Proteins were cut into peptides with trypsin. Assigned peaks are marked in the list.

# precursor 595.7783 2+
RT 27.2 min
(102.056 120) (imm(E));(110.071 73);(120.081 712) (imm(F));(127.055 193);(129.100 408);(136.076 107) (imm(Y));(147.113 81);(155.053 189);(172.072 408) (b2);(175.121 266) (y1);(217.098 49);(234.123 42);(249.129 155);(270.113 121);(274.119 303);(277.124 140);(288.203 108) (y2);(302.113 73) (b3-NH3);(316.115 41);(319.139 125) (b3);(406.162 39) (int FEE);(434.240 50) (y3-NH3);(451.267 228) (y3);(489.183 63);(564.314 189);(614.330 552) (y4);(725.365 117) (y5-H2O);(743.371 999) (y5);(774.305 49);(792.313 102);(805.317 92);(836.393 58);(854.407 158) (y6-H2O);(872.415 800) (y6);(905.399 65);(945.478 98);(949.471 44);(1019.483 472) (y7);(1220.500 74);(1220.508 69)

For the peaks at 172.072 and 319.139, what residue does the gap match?
The gap equals 147.067 and corresponds to phenylalanine (F), which has a residue mass of 147.068.

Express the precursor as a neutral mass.
Result 1189.542 Da; calc: (m/z − 1.00728) × 2.

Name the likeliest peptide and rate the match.
  GNFEEYYIR | 99%

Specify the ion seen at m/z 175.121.
Peak at m/z 175.121, assigned y1: the last residue (R), charge 1+.

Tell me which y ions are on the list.
y1, y2, y3, y4, y5, y6 and y7.